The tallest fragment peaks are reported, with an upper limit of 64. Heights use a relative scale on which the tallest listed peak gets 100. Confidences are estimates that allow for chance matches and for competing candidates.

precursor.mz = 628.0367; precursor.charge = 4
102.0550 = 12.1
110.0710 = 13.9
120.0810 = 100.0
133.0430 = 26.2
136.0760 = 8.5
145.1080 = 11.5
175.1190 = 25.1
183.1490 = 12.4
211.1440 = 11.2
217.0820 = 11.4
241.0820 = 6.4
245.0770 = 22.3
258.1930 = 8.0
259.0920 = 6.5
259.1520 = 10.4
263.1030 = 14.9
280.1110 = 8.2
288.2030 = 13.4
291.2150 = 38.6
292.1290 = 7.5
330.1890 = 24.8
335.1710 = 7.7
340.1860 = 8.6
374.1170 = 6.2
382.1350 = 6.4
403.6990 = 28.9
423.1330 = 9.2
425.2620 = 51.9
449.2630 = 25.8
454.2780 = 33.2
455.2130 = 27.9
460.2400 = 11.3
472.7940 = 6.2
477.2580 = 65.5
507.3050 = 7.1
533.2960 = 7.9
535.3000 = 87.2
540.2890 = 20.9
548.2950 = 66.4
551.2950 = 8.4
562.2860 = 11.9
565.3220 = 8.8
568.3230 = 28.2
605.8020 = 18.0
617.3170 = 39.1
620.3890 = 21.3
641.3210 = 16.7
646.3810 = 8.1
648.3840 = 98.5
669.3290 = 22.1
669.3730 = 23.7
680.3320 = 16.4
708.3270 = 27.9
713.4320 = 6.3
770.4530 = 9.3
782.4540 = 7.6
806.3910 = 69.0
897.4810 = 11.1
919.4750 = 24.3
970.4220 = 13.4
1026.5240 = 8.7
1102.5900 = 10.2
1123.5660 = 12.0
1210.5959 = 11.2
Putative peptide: (itraq4)-NAFAC(cam)FDEEASGFIHEDHLR
Chance of being right: 0.99
Formula: C107[13C]3H157N30[15N]O35S
Calculated mass: 2508.1250 Da
Precursor mass error: -2.9 ppm
Explained intensity: 61%
Protein's organism: Mus musculus
Residues whose order the peaks leave open: F6-D7, G12-F13
Fragment matches:
102.0550 = 12.1 "imm E"
110.0710 = 13.9 "imm H"
120.0810 = 100.0 "imm F"
133.0430 = 26.2 "imm C(cam)"
136.0760 = 8.5 "n/a"
145.1080 = 11.5 "whole tag"
175.1190 = 25.1 "y1"
183.1490 = 12.4 "n/a"
211.1440 = 11.2 "n/a"
217.0820 = 11.4 "int(DE-CO)"
241.0820 = 6.4 "int(EE-H2O)"
245.0770 = 22.3 "int(DE)"
258.1930 = 8.0 "n/a"
259.0920 = 6.5 "int(EE)"
259.1520 = 10.4 "b1"
263.1030 = 14.9 "int(FD)"
280.1110 = 8.2 "n/a"
288.2030 = 13.4 "y2"
291.2150 = 38.6 "n/a"
292.1290 = 7.5 "int(SGF)"
330.1890 = 24.8 "b2"
335.1710 = 7.7 "y5++"
340.1860 = 8.6 "n/a"
374.1170 = 6.2 "int(DEE)"
382.1350 = 6.4 "int(HED)"
403.6990 = 28.9 "y6++"
423.1330 = 9.2 "int(C(cam)FD)"
425.2620 = 51.9 "y3"
449.2630 = 25.8 "a3"
454.2780 = 33.2 "n/a"
455.2130 = 27.9 "n/a"
460.2400 = 11.3 "y7++"
472.7940 = 6.2 "n/a"
477.2580 = 65.5 "b3"
507.3050 = 7.1 "n/a"
533.2960 = 7.9 "n/a"
535.3000 = 87.2 "n/a"
540.2890 = 20.9 "y4"
548.2950 = 66.4 "b4"
551.2950 = 8.4 "n/a"
562.2860 = 11.9 "y9++"
565.3220 = 8.8 "n/a"
568.3230 = 28.2 "n/a"
605.8020 = 18.0 "y10++"
617.3170 = 39.1 "n/a"
620.3890 = 21.3 "n/a"
641.3210 = 16.7 "y11++"
646.3810 = 8.1 "n/a"
648.3840 = 98.5 "n/a"
669.3290 = 22.1 "y5"
669.3730 = 23.7 "n/a"
680.3320 = 16.4 "a5"
708.3270 = 27.9 "b5"
713.4320 = 6.3 "n/a"
770.4530 = 9.3 "n/a"
782.4540 = 7.6 "n/a"
806.3910 = 69.0 "y6"
897.4810 = 11.1 "n/a"
919.4750 = 24.3 "y7"
970.4220 = 13.4 "b7"
1026.5240 = 8.7 "n/a"
1102.5900 = 10.2 "n/a"
1123.5660 = 12.0 "y9"
1210.5959 = 11.2 "y10"

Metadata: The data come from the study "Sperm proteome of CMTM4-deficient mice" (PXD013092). The sample originates from Mus musculus. Sample conditions: material: sperm; itraq mix: Cmtm4 knockout and wild type. Digest: trypsin. The data come from Q Exactive.